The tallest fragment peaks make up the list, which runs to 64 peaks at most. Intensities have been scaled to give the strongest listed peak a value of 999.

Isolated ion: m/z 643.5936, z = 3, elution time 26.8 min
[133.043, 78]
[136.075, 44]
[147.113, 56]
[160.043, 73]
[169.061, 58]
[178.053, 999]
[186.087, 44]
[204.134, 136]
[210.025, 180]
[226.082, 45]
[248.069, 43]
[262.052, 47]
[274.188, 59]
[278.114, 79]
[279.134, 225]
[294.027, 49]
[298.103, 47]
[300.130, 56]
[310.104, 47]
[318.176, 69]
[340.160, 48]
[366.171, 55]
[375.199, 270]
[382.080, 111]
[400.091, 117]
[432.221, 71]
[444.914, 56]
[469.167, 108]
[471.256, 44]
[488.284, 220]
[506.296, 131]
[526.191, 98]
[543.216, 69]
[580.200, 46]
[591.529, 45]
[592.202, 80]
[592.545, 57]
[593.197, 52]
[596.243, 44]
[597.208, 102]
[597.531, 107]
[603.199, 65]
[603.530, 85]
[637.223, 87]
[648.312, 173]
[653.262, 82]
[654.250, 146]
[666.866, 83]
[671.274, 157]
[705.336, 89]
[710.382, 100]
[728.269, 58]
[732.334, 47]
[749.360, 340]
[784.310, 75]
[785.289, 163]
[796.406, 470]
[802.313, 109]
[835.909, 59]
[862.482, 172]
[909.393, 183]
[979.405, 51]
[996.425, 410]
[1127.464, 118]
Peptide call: (cam)-QGENGQMMSC(cam)TC(cam)LGNGK
Est. probability: 30%
Alternatives: QGE(cam)NGQMMSC(cam)TC(cam)LGNGK - 25%; another sequence or form - 45%
The fragments leave the site open.
Precursor neutral mass: 1927.759 Da
Peak labels for the first candidate: 133.043 [immonium C(cam)] | 147.113 [y1] | 186.087 [b1] | 204.134 [y2] | 226.082 [b2-NH3] | 248.069 [SC(cam) internal] | 300.130 [NGQ internal] | 318.176 [y3] | 375.199 [y4] | 469.167 [b4-NH3] | 471.256 [y5-NH3] | 488.284 [y5] | 526.191 [b5-NH3] | 543.216 [b5] | 648.312 [y6] | 653.262 [b6-H2O] | 654.250 [b6-NH3] | 671.274 [b6] | 732.334 [y7-NH3] | 749.360 [y7] | 784.310 [b7-H2O] | 785.289 [b7-NH3] | 802.313 [b7] | 909.393 [y8] | 979.405 [y9-NH3] | 996.425 [y9] | 1127.464 [y10]

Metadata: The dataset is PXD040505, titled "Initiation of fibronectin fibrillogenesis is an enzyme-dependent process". Organism of origin: Homo sapiens. Proteins were subjected to digestion with trypsin. MS/MS fragmentation: HCD.